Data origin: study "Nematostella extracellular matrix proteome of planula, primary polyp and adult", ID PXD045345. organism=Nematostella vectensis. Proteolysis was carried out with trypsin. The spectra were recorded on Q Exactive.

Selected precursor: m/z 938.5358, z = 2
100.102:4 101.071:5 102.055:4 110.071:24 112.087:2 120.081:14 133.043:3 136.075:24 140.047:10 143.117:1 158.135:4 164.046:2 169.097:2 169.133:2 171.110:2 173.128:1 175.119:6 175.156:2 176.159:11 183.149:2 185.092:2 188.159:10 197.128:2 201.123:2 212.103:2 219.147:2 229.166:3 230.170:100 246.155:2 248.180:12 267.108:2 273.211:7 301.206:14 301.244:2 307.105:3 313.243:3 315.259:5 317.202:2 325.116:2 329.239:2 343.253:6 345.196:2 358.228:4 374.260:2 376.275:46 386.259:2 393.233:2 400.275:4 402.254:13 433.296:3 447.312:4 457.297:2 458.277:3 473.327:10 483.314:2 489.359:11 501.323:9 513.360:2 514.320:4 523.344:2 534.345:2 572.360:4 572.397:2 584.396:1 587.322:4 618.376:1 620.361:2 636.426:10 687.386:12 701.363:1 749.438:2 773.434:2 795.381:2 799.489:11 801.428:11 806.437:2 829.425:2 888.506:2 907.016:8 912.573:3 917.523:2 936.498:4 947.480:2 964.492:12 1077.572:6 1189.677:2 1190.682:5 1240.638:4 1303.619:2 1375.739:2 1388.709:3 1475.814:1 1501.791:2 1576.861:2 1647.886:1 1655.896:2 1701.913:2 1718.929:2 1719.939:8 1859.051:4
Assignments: 376.275 is y1 +K[TMT6plex], 489.359 is y2 +I, 636.426 is y3 +F, 799.489 is y4 +Y, 912.573 is y5 +I, 1189.677 is y7 +NY, 1375.739 is y9 +AD, 301.206 is b1 +[TMT6plex]-A, 402.254 is b2 +T, 501.323 is b3 +V, 572.360 is b4 +A, 687.386 is b5 +D, 801.428 is b6 +N, 964.492 is b7 +Y, 1077.572 is b8 +I, 1240.638 is b9 +Y, 483.314 is b3-H2O, 273.211 is a1, 374.260 is a2, 473.327 is a3, 773.434 is a6, 936.498 is a7, 120.081 is immonium F, 136.075 is immonium Y, 230.170 is tag ion
Peptide call: [TMT6plex]-ATVADNYIYFIK[TMT6plex]
How sure: near certain, 99%
Mods: a TMT 6/10/11-plex tag on the N-terminus and a TMT 6/10/11-plex tag on K12; Molecular formula: C84[13C]8H140N16[15N]2O23; Calculated monoisotopic mass: 1875.0548 Da; Matched intensity: 57%; Cleavages seen: 11 of 11; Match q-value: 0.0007; Protein: Amine oxidase (NEMVEDRAFT_v1g243223, A7S6L3); Location: 109-120; Taxon: Nematostella vectensis